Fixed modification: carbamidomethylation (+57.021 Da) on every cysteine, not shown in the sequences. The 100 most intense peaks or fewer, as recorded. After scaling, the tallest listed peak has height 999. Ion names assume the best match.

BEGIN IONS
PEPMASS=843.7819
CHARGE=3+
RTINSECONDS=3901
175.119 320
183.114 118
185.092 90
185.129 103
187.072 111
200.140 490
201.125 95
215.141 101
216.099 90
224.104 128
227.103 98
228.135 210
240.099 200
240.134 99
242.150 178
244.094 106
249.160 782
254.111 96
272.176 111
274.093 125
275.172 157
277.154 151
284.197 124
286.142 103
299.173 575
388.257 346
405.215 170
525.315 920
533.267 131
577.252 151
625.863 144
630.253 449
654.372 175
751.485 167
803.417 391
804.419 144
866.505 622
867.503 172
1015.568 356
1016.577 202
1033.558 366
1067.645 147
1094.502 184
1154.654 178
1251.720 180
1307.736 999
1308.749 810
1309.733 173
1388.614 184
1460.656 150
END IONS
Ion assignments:
275.172 y3 +GAK
388.257 y4 +L
525.315 y5 +H
751.485 y7 +LI
866.505 y8 +D
625.863 y12²⁺
1307.736 y13 +G
654.372 y13²⁺
277.154 b2 +YI
405.215 b3 +Q
533.267 b4 +Q
200.140 y2-H2O
201.125 y2-NH3
249.160 a2
185.092 int PS
216.099 int EN-CO
242.150 int IQ
244.094 int EN
867.503 y8 13C
1308.749 y13 13C
Assignment: YIQQENFWIGPSSIDLIHLGAK (90%)
Calculated monoisotopic mass: 2528.3064 Da; Mass error: +6.9 ppm; Bonds covered: 10 of 21; Protein: Inactive rhomboid protein 2 (Rhbdf2, Q80WQ6); Protein's organism: Mus musculus; Precursor neutral mass: 2528.324 Da; Residues whose order the peaks leave open: Y1-I2, E5-I9, P11-I14, G20-K22

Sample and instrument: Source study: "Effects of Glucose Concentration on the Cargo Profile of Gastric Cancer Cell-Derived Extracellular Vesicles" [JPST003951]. Taxonomy: Mus musculus. Sample conditions: strain: GAN-KP gastric cancer cells; material: extracellular vesicles from conditioned medium. Digestion: trypsin. The measurements were made on Q Exactive.